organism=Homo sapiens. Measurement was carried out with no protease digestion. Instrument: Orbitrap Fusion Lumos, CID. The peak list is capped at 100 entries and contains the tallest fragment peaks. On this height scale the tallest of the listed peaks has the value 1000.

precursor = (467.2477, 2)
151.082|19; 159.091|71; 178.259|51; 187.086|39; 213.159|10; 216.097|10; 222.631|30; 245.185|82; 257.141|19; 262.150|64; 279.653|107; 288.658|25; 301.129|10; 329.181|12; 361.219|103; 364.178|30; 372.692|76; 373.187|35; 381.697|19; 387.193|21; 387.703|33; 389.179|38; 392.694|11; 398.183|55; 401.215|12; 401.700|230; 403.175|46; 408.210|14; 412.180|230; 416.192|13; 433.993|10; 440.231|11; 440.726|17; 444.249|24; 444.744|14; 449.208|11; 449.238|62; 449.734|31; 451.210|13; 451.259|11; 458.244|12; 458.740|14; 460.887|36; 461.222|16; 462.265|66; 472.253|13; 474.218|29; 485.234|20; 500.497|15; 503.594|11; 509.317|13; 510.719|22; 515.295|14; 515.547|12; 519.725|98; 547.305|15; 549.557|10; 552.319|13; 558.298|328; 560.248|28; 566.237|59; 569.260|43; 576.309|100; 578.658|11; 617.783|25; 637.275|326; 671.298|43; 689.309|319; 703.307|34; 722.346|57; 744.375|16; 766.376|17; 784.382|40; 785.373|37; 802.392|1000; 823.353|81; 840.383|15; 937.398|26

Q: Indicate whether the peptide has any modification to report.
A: None to report.

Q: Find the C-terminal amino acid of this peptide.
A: It is leucine or isoleucine (L/I).

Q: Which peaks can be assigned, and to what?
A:
mz,ion
802.392,b8
689.309,b7
245.185,y2
671.298,b7-H2O
784.382,b8-H2O
785.373,b8-NH3
474.218,b5
547.305,y5
458.244,precursor-H2O^2
329.181,SQI internal

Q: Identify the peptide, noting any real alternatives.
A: SPTTSSQIL
Assignment confidence: secure
Apparently also in the isolation window: RYMDAWNTVSR, charge 3, m/z 466.89; its peaks: y2 262.150, y3 361.219, b3 451.210, y4 462.265, b4 566.237, y5 576.309, b5 637.275, b6 823.353, b7 937.398